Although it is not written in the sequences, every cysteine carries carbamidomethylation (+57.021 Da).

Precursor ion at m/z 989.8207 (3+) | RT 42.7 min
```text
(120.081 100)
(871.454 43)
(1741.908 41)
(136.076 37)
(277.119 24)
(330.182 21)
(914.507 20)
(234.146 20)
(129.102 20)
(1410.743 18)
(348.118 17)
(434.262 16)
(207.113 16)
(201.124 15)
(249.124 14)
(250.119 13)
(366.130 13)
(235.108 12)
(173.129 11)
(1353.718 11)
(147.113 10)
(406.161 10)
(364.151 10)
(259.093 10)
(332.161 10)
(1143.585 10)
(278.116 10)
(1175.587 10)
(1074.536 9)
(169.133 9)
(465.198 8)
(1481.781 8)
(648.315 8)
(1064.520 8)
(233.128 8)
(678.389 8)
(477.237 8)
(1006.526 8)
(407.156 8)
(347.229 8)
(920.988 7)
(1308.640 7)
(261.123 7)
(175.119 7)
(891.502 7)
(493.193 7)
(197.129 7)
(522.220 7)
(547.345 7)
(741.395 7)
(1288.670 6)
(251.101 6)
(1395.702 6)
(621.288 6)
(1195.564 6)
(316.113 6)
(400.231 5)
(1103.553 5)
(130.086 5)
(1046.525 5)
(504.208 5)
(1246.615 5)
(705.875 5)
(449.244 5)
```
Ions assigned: 120.081 imm(F) | 129.102 y1-H2O | 130.086 y1-NH3 | 136.076 imm(Y) | 147.113 y1 | 169.133 internal VP-CO | 173.129 a2 | 197.129 internal VP | 201.124 b2 | 207.113 internal SF-CO | 233.128 internal PY-CO | 234.146 y2 | 235.108 internal SF | 249.124 internal FE-CO | 251.101 internal SY | 259.093 internal EE | 261.123 internal PY | 277.119 internal FE | 316.113 internal EEG | 330.182 b3-H2O | 332.161 internal PYA | 347.229 y3 | 348.118 internal DSY-H2O | 364.151 internal SFE | 366.130 internal DSY | 406.161 internal FEE | 434.262 y4 | 449.244 a4 | 465.198 internal VDSY | 477.237 b4 | 493.193 internal SFEE | 547.345 y5 | 678.389 y6 | 705.875 y13^2 | 741.395 y14^2 | 871.454 y16^2 | 891.502 y8 | 920.988 y17^2 | 1006.526 y9 | 1103.553 y20^2 | 1143.585 y10 | 1353.718 y12 | 1410.743 y13 | 1481.781 y14 | 1741.908 y16
Candidates, best first: {"LSFEEGVDSYVPYAGPLHDNVMLSLSK": 0.99}
PTMs: none
Formula: C134H203N31O43S
Calculated monoisotopic mass: 2966.4372 Da
Precursor error: +1.0 ppm
Cleavages seen: 17 of 26
Neutral mass: 2966.440 Da

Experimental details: The digesting enzyme was trypsin. For these measurements the instrument was Q Exactive HF and fragmentation was done by HCD.